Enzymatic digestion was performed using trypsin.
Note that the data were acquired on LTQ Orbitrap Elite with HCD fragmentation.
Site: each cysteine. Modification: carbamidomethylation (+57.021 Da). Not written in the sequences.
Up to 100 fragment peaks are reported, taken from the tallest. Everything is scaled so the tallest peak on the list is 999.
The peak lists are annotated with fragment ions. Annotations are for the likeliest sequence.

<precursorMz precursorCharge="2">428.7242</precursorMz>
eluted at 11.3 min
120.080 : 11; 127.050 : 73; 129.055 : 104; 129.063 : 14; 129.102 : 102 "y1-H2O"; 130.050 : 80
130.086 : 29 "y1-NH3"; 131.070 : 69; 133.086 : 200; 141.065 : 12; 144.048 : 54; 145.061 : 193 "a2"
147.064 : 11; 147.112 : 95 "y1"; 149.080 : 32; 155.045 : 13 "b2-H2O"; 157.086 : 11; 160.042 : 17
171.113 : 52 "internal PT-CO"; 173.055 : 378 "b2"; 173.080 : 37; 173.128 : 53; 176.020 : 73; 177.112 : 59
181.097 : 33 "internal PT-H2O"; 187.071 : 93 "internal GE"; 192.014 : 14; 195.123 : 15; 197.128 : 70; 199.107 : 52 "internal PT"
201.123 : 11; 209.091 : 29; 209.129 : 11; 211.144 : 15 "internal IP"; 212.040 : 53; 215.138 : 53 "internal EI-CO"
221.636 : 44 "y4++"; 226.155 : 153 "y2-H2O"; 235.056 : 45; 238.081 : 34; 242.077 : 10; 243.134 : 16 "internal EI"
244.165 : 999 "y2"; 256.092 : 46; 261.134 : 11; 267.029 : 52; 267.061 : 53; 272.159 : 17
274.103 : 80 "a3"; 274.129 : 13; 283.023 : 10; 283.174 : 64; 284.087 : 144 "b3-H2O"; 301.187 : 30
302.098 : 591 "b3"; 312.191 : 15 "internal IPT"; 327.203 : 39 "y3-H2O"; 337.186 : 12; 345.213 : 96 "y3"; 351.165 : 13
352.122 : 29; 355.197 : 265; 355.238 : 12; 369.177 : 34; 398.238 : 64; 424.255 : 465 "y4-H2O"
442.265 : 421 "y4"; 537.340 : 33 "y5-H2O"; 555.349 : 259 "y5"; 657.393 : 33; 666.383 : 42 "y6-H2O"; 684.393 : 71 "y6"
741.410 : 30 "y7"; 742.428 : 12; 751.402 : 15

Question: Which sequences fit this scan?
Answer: DGEIPTPK [firm]

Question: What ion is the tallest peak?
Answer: The peak at m/z 244.165 is assigned to y2, which represents the last 2 residues (PK), charge 1+.

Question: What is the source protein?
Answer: Inositol 1,4,5-trisphosphate-gated calcium channel ITPR2 (Itpr2, Q9Z329), residues 334 to 341.